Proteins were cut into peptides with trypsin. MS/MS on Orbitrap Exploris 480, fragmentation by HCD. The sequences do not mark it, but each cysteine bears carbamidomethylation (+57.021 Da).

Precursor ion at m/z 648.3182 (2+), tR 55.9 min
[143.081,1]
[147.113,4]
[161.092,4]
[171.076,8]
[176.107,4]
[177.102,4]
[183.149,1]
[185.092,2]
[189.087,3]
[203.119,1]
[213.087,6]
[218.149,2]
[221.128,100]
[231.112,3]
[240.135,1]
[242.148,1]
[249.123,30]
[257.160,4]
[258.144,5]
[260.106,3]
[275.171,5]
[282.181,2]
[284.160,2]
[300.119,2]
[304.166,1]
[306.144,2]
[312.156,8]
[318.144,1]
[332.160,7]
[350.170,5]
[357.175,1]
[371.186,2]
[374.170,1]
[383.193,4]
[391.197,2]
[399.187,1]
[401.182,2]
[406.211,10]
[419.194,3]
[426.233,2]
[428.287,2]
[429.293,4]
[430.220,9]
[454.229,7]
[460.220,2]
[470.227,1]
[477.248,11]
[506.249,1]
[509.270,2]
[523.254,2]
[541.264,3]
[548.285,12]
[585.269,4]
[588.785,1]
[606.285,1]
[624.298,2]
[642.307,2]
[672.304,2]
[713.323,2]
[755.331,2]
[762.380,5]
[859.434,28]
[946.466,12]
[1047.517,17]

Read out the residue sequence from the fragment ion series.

For the precursor at m/z 648.3182 in charge state 2+, the neutral mass is 1294.622 Da.

y series, reading in from the C-terminus, initial value water plus a proton (19.018):
y1 147.113: +128.095 = K
y2 275.171: +128.058 = Q
y3 406.211: +131.040 = M
y4 477.248: +71.037 = A
y5 548.285: +71.037 = A
y7 762.380: +214.095 = possibly D + V (order not shown)
y8 859.434: +97.054 = P
y9 946.466: +87.032 = S
y10 1047.517: +101.051 = T
Subtract the last y ion from the whole peptide (MH+): 248.11 = possibly F + T (order not shown)

From the N-terminus, the b series, with one proton (1.007) as its origin:
b2 249.123: +248.116 = possibly F + T (order not shown)
b3 350.170: +101.047 = T

Putting the steps together: [248.116]TSP[214.095]AAMQK. This is not a full sequence.

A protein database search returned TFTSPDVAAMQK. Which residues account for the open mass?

- TF: calculated 248.116, observed 248.116
- DV: calculated 214.095, observed 214.095
Total: 1294.623 Da calculated, 1294.622 Da from the precursor.

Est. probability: 99%
Explained peaks: 143.081 -> AA internal; 147.113 -> y1+; 161.092 -> TS-CO internal; 171.076 -> TS-H2O internal; 185.092 -> SP internal; 189.087 -> TS internal; 213.087 -> PD internal; 221.128 -> a2+; 231.112 -> b2-H2O+; 242.148 -> VAA internal; 249.123 -> b2+; 257.160 -> y2-H2O+; 258.144 -> y2-NH3+; 260.106 -> MQ internal; 275.171 -> y2+; 300.119 -> SPD internal; 312.156 -> PDV internal; 332.160 -> b3-H2O+; 350.170 -> b3+; 357.175 -> DVAA internal; 383.193 -> PDVA internal; 399.187 -> SPDV internal; 406.211 -> y3+; 419.194 -> b4-H2O+; 430.220 -> y8++; 454.229 -> PDVAA internal; 460.220 -> y4-NH3+; 477.248 -> y4+; 548.285 -> y5+; 585.269 -> PDVAAM internal; 588.785 -> y11-H2O++; 762.380 -> y7+; 859.434 -> y8+; 946.466 -> y9+; 1047.517 -> y10+